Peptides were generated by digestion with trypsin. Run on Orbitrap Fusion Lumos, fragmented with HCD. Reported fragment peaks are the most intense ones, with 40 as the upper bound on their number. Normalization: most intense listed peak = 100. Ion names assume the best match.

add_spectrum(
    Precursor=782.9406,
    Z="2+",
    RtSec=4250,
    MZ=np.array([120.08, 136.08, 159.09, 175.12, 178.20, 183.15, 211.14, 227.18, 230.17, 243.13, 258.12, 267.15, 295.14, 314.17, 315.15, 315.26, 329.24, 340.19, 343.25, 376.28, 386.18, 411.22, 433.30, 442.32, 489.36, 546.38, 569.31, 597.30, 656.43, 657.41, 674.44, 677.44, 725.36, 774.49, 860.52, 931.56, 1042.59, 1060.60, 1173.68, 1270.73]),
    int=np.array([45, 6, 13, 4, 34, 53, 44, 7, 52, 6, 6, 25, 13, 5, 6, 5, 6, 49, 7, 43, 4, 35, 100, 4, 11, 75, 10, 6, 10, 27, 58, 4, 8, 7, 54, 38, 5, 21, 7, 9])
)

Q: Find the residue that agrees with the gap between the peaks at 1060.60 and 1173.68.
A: gap=113.08; residue=leucine or isoleucine (L/I); residue mass=113.08

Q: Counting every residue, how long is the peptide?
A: The peptide has 11 residues.

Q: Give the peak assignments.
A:
376.28 → y1
433.30 → y2
546.38 → y3
674.44 → y4
860.52 → y5
931.56 → y6
1060.60 → y7
1173.68 → y8
1270.73 → y9
295.14 → b2
656.43 → y4-18
657.41 → y4-17
1042.59 → y7-18
267.15 → a2
183.15 → internal-PL-28
211.14 → internal-PL
243.13 → internal-LE
258.12 → internal-AW
314.17 → internal-LEA
315.15 → internal-WQ
340.19 → internal-PLE
386.18 → internal-AWQ
411.22 → internal-PLEA
597.30 → internal-PLEAW
725.36 → internal-PLEAWQ
120.08 → immonium F
159.09 → immonium W
230.17 → cleaved tag

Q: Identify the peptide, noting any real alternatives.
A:
- FFPLEAWQIGK(tmt), 0.99

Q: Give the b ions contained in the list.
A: b2.

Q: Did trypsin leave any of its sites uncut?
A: There are none.

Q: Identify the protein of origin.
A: D-dopachrome decarboxylase (Ddt, O35215), residues 100 to 110; it is shared, with other genes numbering 1.